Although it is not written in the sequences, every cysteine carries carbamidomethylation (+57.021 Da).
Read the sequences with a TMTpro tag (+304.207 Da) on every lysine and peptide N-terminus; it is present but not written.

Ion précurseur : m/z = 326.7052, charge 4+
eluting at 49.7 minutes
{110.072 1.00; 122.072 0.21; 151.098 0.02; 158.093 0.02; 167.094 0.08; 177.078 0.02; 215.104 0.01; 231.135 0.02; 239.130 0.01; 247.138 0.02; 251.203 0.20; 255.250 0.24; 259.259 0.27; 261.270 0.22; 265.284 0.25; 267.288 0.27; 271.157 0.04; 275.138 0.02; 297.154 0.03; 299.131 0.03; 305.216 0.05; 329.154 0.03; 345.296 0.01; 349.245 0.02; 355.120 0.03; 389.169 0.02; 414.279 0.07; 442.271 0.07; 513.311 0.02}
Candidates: {"HALPLVGHR": "moderate"}
Neutral mass: 1302.792 Da
What each peak is: 442.27: b1; 513.31: b2; 158.09: y1-NH3; 414.28: a1; 110.07: imm. H; 305.22: tag ion

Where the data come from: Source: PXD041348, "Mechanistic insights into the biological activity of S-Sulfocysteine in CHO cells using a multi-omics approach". Origin (species): Cricetulus griseus. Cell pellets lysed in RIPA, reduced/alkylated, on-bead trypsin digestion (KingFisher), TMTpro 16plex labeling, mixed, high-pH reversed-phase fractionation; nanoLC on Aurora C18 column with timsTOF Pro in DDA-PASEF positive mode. Sample conditions: run type: fraction series; strain: CHO-K1 GS; material: cells; extract: tryptic peptides, high pH reversed-phase fraction; fraction: fraction 4. Digestion: trypsin. Source instrument: timsTOF Pro.